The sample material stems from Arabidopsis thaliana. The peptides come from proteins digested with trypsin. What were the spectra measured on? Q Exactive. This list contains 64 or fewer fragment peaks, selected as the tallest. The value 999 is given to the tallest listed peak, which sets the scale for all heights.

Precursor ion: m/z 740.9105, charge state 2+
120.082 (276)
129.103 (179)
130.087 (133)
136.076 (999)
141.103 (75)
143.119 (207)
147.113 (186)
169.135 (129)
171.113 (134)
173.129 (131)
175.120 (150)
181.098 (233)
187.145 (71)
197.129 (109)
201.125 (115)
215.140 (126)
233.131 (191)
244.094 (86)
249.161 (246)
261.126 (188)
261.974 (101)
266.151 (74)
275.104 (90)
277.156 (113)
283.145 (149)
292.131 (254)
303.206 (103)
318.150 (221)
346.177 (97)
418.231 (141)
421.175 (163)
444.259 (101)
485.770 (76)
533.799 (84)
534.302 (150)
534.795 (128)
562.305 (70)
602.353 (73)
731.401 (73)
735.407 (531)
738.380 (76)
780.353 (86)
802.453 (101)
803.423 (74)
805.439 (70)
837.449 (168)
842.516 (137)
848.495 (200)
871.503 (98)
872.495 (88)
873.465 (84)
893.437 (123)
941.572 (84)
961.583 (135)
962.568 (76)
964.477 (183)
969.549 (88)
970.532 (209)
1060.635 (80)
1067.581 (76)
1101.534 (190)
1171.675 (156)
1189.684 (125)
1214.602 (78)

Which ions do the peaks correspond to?
120.082 = Imm-F, 129.103 = y1-H2O, 130.087 = y1-NH3, 136.076 = Imm-Y, 147.113 = y1, 275.104 = b2-NH3, 292.131 = b2, 421.175 = b3, 534.302 = y5-NH3, 735.407 = y7, 848.495 = y8, 961.583 = y9, 1060.635 = y10, 1171.675 = y11-H2O, 1189.684 = y11

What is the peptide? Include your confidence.
- YQEVILPSFGLSK	very strong, 99%

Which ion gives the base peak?
The peak at m/z 136.076 belongs to Imm-Y, i.e. the immonium ion of tyrosine.

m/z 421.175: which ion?
The ion b3 accounts for m/z 421.175: the first 3 residues (YQE), charge 1+.

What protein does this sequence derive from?
(thale cress) hypothetical protein (At5g44730, A0A178UJ81), residues 145 to 157.

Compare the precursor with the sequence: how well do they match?
A theoretical m/z of 740.9059 puts the error at +6.2 ppm.